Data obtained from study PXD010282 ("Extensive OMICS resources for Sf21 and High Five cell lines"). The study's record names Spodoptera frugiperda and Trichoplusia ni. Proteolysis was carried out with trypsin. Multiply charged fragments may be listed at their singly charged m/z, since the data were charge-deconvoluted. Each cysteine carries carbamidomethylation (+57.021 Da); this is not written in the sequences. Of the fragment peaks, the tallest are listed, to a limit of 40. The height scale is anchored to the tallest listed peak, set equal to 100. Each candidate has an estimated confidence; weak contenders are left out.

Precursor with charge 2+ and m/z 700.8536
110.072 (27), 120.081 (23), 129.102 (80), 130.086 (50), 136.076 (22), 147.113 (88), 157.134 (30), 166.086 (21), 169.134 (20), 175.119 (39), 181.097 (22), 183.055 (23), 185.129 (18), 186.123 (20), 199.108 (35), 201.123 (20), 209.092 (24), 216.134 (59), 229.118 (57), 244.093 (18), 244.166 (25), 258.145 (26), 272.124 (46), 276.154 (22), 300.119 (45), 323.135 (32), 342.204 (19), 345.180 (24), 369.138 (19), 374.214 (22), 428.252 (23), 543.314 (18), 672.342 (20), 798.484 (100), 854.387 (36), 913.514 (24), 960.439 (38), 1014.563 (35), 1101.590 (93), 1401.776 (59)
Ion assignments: y1 = 175.119 | a2 = 201.123 | b2 = 229.118 | b3 = 342.204 | y4 = 374.214 | y10 = 960.439
Ranking: {"VEIVPSADTDGAAR": "fairly high, 90%"}
Chemical formula: C58H97N17O23
Intensity explained: 14%
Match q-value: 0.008